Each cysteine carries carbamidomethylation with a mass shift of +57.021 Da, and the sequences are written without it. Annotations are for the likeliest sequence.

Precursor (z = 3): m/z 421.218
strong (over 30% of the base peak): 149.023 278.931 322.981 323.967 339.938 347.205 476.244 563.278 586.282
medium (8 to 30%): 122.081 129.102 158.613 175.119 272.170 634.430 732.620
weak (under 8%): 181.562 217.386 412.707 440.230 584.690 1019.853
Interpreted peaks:
563.278  y5
586.282  b5
347.205  y3
476.244  y4
175.119  y1
Suggested sequence: KQEEAISEATR (prob. 0.99)
Mods: none; Bond coverage: 5 of 10; Source protein: Murein hydrolase activator EnvC (envC, P37690); Position in protein: 70-80; Organism: Escherichia coli; Measured neutral mass: 1260.632 Da; Stretches of unproven order: K1-A5, A9-T10

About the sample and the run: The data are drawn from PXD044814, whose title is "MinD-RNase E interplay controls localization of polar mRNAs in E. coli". Organism: Escherichia coli. Recorded for this sample: strain: chi1488 (minicell-producing); material: minicells (cell poles); extract: anti-GFP pull-down of MS2-GFP-bound RNA, on-bead tryptic digest. Protease: trypsin. The spectra were recorded on Q Exactive Plus. Peaks come from MaxQuant's processed lists, in which most multiply charged fragments are given as 1+.